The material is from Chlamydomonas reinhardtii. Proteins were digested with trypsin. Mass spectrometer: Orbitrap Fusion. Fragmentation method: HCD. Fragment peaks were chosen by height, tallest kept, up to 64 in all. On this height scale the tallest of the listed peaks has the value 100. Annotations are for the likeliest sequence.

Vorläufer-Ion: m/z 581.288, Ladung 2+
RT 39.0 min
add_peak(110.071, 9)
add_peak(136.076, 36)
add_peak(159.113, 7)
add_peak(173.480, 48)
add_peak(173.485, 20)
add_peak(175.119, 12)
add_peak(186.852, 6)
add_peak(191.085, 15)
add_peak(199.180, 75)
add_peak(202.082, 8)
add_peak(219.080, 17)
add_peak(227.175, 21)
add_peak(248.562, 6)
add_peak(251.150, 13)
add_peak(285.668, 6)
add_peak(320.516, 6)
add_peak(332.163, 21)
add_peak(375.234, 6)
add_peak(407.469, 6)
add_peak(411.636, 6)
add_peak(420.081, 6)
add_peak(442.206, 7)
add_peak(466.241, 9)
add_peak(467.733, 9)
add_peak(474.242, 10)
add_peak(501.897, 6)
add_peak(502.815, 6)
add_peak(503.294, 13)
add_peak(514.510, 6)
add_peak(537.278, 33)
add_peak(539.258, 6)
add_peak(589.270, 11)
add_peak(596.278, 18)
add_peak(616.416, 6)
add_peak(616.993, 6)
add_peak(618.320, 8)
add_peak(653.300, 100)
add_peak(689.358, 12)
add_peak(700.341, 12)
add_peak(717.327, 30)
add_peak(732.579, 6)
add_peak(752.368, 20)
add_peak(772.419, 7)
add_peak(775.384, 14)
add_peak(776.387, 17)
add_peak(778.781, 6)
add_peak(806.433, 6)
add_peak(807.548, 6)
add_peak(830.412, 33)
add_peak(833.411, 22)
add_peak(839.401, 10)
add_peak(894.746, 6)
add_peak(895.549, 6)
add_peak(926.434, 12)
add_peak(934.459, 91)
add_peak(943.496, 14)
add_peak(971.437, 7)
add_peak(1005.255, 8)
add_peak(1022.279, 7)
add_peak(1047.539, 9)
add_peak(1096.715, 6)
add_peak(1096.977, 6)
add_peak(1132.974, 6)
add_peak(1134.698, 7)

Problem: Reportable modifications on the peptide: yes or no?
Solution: Yes, the peptide bears oxidation on M1.

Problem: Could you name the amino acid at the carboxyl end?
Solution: R, arginine.

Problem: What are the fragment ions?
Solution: 175.119 [y1], 474.242 [y4], 589.270 [y5], 717.327 [y6], 830.412 [y7], 943.496 [y8], 219.080 [b2], 332.163 [b3], 191.085 [a2]

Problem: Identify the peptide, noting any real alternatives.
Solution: M(+15.99)ALLQDANNR
Assignment confidence: very high, 99%
Not ruled out: -
Likely co-fragmented peptide: LITGSADQTVR/2 at m/z 580.82, with 227.175 [b2], 375.234 [y3], 503.294 [y4], 618.320 [y5], 689.358 [y6], 776.387 [y7], 833.411 [y8], 934.459 [y9], 1047.539 [y10]